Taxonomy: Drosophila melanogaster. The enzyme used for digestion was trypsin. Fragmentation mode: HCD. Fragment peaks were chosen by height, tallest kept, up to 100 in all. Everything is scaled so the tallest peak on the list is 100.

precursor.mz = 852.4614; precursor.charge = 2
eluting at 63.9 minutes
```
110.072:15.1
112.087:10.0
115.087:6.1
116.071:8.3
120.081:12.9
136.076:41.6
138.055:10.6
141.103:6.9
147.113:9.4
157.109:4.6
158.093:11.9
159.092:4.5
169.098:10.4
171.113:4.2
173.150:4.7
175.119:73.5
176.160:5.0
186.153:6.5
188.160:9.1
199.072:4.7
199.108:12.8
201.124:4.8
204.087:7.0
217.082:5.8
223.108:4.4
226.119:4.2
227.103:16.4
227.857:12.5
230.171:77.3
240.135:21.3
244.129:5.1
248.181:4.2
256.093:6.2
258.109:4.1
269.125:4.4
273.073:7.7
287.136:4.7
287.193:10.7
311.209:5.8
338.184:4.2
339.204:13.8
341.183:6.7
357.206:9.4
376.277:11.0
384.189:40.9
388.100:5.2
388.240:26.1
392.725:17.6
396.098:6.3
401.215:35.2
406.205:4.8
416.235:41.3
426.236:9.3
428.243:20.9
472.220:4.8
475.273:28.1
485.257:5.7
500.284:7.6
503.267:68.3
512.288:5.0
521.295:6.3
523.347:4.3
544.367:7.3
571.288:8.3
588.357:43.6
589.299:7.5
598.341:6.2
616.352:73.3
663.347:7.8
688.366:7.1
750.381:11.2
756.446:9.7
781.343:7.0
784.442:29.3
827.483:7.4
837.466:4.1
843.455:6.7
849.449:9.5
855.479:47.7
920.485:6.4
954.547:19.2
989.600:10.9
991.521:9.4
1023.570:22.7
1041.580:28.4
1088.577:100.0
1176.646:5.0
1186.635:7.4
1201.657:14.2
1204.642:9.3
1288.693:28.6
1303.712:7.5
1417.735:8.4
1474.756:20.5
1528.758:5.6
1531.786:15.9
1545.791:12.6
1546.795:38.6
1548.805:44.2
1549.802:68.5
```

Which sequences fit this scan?
(+229.16)-GESLPAAVSYVPER (confident)

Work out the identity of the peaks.
1088.58 [y10], 230.17 [whole tag], 175.12 [y1], 616.35 [b4], 503.27 [b3], 855.48 [b7], 588.36 [a4], 136.08 [Imm-Y], 416.24 [b2], 384.19 [y3-NH3], 401.22 [y3], 784.44 [b6], 1288.69 [y12], 1041.58 [b9], 475.27 [a3], 388.24 [a2], 1023.57 [b9-H2O], 240.14 [internal-PAA], 954.55 [b8], 227.10 [internal-PE], 1201.66 [y11], 339.20 [internal-PAAV], 199.11 [internal-PE-CO], 158.09 [y1-NH3], 750.38 [y6], 287.19 [b1], 169.10 [internal-PA], 112.09 [Imm-R-NH3], 756.45 [a6], 849.45 [y7], 991.52 [y9], 1204.64 [b10], 426.24 [internal-PAAVS], 1417.74 [y13], 663.35 [y5], 500.28 [y4], 1303.71 [b11], 589.30 [internal-PAAVSY], 827.48 [a7], 1186.64 [b10-H2O], 141.10 [internal-PA-CO], 843.46 [prec-H2O++], 920.49 [y8], 598.34 [b4-H2O], 217.08 [internal-ES], 485.26 [b3-H2O], 1176.65 [a10], 201.12 [internal-SL], 287.14 [y2-NH3], 199.07 [internal-ES-H2O], 157.11 [y1-H2O], 171.11 [internal-AV], 837.47 [b7-H2O]

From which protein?
Protein interacting with Ttk69 and Sin3A, isoform D (Pits, B7Z143), residues 289 to 302; it is shared, with other genes numbering 1.

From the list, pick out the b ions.
b1, b2, b3, b4, b6, b7, b8, b9, b10 and b11.

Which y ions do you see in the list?
y1, y3, y4, y5, y6, y7, y8, y9, y10, y11, y12 and y13.